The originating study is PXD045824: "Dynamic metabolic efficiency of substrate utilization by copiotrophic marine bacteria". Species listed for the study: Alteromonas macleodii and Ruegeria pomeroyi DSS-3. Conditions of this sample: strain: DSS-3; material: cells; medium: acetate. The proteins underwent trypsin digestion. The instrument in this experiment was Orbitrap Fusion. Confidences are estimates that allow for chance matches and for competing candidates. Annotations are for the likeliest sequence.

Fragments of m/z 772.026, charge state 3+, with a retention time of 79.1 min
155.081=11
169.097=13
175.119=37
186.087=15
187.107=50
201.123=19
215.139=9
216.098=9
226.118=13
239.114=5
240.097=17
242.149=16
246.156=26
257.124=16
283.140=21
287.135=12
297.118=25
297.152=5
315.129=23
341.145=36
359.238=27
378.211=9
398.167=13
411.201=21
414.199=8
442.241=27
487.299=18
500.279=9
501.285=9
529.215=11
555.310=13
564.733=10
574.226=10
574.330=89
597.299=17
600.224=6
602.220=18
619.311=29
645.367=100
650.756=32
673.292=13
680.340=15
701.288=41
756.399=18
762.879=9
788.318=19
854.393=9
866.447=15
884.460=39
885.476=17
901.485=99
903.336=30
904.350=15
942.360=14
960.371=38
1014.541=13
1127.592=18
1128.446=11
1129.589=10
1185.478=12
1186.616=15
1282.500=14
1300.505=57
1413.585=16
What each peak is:
m/z 175.12: y1 +R
m/z 246.16: y2 +A
m/z 359.24: y3 +L
m/z 487.30: y4 +Q
m/z 574.33: y5 +S
m/z 645.37: y6 +A
m/z 901.49: y8 +QQ
m/z 1129.59: y10 +DI
m/z 1186.62: y11 +G
m/z 602.22: b5
m/z 701.29: b6 +V
m/z 788.32: b7 +S
m/z 960.37: b9 +N(+0.98)G
m/z 529.22: b10 2+ +P
m/z 564.73: b11 2+ +A
m/z 1185.48: b12 +G
m/z 1300.51: b13 +D
m/z 650.76: b13 2+
m/z 1413.59: b14 +I
m/z 756.40: y7-NH3
m/z 378.21: y7-H2O 2+
m/z 884.46: y8-NH3
m/z 442.24: y8-H2O 2+
m/z 942.36: b9-H2O
m/z 1282.50: b13-H2O
m/z 574.23: a5
m/z 673.29: a6
m/z 155.08: int. GP
m/z 169.10: int. PA
m/z 187.11: int. VS
m/z 216.10: int. SQ
m/z 226.12: int. GPA
m/z 242.15: int. IQ
m/z 257.12: int. QQ
m/z 283.14: int. GPAG
m/z 287.14: int. QAS
m/z 341.15: int. N(+0.98)GPA
m/z 414.20: int. GDIQ
Candidate: YGEDHVSN(+0.98)GPAGDIQQASQLAR - 98%
Chemical formula: C96H148N30O37
Calculated monoisotopic mass: 2313.0622 Da
Explained intensity: 73%
Cleavages seen: 15 of 21
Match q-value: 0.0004
Protein match: ATP-dependent zinc metalloprotease FtsH (ftsH, Q5LNU8)
Organism: Ruegeria pomeroyi
Stretches of unproven order: Y1-H5, N8-G9